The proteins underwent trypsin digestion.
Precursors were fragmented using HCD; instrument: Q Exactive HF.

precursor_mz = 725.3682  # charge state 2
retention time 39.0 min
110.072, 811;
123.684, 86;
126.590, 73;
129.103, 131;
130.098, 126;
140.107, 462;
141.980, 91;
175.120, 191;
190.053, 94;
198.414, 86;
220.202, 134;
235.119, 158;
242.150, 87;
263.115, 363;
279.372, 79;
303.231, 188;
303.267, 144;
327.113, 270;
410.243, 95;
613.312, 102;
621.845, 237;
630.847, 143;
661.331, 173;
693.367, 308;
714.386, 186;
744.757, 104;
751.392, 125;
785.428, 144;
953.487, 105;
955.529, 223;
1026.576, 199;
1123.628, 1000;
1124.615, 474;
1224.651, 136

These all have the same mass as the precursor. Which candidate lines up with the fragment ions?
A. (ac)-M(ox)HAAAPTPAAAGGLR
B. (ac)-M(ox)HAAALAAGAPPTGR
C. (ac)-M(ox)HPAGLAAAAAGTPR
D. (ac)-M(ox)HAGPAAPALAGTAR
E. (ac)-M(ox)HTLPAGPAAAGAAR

Answer: C

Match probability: 99%
What each peak is: 110.07 is immonium H; 175.12 is y1; 190.05 is b1; 235.12 is int(HP); 242.15 is int(AGL); 263.12 is b2-CH4SO; 327.11 is b2; 410.24 is int(PAGLA); 621.85 is y14-H2O²⁺; 630.85 is y14²⁺; 693.37 is precursor-CH4SO²⁺; 714.39 is y8; 785.43 is y9; 955.53 is y11; 1026.58 is y12; 1123.63 is y13